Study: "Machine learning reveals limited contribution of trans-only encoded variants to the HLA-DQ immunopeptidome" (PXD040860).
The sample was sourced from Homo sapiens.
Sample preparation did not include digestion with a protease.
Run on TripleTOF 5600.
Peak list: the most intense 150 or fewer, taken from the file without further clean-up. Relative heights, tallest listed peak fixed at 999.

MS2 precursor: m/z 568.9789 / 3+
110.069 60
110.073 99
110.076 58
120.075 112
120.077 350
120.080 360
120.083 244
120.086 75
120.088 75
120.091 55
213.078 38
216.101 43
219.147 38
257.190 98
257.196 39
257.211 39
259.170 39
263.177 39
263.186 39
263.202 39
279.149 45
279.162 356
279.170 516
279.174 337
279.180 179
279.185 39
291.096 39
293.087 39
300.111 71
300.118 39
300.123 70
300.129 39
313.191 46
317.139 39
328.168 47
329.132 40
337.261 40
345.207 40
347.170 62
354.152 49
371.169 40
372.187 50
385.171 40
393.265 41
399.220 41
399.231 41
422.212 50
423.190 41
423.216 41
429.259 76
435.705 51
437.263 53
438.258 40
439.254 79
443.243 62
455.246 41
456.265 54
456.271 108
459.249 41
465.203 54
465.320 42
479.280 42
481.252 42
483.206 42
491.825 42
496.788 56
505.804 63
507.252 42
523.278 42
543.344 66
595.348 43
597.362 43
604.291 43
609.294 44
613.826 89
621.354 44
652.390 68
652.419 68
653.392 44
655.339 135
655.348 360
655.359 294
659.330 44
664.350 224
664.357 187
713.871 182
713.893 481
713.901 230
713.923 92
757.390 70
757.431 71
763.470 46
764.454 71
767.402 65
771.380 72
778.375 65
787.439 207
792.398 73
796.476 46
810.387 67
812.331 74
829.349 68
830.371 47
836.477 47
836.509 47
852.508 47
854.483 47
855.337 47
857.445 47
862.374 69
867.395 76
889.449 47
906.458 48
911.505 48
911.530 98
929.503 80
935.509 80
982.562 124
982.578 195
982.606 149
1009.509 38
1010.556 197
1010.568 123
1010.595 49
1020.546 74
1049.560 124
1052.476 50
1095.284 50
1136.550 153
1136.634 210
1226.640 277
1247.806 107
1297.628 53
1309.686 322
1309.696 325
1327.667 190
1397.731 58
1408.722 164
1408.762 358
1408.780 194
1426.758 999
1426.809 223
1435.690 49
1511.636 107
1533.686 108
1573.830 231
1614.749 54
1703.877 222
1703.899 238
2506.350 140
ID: RNGKPVTTGVSETVFL
Confidence: 0.99
Mods: none
Formula: C75H125N21O24
Error: -3.4 ppm
Share of listed intensity explained: 31%
Bonds covered: 10 of 15
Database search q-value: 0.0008
Species: Homo sapiens
Observed mass: 1703.915 Da
Order taken from the database: R1-G3, P5-V6, S11-E12
Assignments:
ion	m/z
immonium F	120.08
y2	279.17
b3	328.17
PVTT internal	399.22
b4-H2O	438.26
b4	456.27
y4	479.28
b10-H2O++	496.79
b12++	613.83
b6	652.39
b6 13C	653.39
b13-H2O++	655.35
b13++	664.35
b14++	713.89
b8-H2O	836.48
b8	854.48
b9	911.51
a10	982.58
b10	1010.57
b12	1226.64
b13-H2O	1309.69
b14-H2O	1408.76
b14	1426.76
b15	1573.83